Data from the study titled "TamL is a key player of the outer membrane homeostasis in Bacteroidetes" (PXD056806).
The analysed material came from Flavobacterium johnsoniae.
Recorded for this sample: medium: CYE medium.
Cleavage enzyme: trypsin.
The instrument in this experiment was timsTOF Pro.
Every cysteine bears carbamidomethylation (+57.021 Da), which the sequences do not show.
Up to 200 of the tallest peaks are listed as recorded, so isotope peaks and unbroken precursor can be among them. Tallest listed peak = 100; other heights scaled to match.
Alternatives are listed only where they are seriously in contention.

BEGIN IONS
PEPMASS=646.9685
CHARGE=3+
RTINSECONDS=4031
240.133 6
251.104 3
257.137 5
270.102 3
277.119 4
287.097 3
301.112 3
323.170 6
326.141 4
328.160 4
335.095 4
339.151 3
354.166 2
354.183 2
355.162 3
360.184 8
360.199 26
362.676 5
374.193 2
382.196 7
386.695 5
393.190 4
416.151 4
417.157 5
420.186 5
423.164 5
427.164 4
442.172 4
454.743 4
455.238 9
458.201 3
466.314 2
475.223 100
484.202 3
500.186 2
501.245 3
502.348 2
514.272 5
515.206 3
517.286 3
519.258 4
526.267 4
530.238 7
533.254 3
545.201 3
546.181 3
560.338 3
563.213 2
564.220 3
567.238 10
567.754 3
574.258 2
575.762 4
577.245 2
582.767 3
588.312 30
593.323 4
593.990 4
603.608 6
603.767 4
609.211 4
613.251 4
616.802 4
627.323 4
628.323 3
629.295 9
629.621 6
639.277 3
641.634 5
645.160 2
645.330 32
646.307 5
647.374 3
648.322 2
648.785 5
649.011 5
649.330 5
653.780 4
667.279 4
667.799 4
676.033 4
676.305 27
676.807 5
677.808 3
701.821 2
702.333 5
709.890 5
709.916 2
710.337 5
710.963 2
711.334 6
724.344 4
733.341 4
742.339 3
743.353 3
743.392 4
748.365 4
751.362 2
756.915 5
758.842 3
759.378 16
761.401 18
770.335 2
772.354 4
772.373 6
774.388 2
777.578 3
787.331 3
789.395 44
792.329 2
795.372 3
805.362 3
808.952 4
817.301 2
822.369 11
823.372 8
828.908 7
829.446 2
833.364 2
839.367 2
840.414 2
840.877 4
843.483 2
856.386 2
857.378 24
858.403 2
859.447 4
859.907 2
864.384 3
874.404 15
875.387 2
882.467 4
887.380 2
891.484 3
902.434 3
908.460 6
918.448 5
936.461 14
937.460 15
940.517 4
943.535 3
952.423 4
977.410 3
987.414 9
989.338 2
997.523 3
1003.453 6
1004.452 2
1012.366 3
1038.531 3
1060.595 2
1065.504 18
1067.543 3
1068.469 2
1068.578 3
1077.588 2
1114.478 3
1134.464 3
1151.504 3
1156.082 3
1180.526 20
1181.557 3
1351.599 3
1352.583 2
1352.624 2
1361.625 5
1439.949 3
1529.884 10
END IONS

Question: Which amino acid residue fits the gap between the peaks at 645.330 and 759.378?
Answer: A gap of 114.048 fits asparagine (N), residue mass 114.043.

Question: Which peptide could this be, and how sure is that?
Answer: IFHYDIFEDNGIDGQR (confidence 99%)

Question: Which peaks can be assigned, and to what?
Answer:
- int FE, 277.119
- int DNG, 287.097
- y6^2+, 323.170
- y3, 360.199
- y4-17, 458.201
- y4, 475.223
- b8^2+, 533.254
- y10-17^2+, 567.238
- y10^2+, 575.762
- y5, 588.312
- y6-18, 627.323
- y6-18 M+1, 628.323
- b10-17^2+, 639.277
- y6, 645.330
- b11-17^2+, 667.799
- b5, 676.305
- b12-17^2+, 724.344
- y7-17, 742.339
- y7, 759.378
- a6, 761.401
- b6, 789.395
- y8-18, 856.386
- y8-17, 857.378
- y8, 874.404
- b7-18, 918.448
- b7, 936.461
- b7 M+1, 937.460
- y9, 1003.453
- y9 M+1, 1004.452
- b8, 1065.504
- b9, 1180.526
- b11, 1351.599

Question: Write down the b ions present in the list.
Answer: b5, b6, b7, b8, b9 and b11.